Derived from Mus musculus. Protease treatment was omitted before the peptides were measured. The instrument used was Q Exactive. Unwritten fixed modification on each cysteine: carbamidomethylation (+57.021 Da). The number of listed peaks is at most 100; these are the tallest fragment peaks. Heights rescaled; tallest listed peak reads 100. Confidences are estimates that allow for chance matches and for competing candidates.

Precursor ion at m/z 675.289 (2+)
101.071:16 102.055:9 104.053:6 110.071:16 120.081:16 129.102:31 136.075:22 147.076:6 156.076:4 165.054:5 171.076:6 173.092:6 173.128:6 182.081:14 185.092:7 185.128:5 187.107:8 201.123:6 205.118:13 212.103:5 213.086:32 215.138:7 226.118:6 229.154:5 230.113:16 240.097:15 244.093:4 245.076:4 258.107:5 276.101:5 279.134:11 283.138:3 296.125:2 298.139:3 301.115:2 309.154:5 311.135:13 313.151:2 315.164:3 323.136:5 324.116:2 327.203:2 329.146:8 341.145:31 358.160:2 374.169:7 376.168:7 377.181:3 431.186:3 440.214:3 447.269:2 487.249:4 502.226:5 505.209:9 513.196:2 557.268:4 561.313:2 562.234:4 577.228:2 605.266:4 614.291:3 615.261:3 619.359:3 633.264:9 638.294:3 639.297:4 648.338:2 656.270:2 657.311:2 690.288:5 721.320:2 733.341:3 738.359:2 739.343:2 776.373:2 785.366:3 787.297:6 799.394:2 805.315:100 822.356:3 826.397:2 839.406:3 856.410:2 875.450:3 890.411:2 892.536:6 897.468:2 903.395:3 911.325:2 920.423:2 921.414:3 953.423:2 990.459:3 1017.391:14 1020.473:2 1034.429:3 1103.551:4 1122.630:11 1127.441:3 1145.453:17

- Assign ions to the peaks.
  805.315 b8, 341.145 int PDQ, 1145.453 b11, 101.071 imm(Q), 120.081 imm(F), 240.097 int EGA-H2O, 1017.391 b10, 205.118 y2, 505.209 b4, 102.055 imm(E), 633.264 b6, 187.107 y2-H2O, 376.168 b3, 374.169 int PFE, 787.297 b8-H2O, 104.053 imm(M), 258.107 int EGA, 502.226 int PFEGA, 690.288 b7, 244.093 int AGD, 562.234 b5, 1127.441 b11-H2O, 315.164 y3-H2O, 615.261 b6-H2O, 440.214 int PDQV, 358.160 b3-H2O, 301.115 int GAGD

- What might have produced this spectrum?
  MPFEGAGDPDQVS (99%)

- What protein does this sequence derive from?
  VIP peptides (Vip, P32648), residues 41 to 53.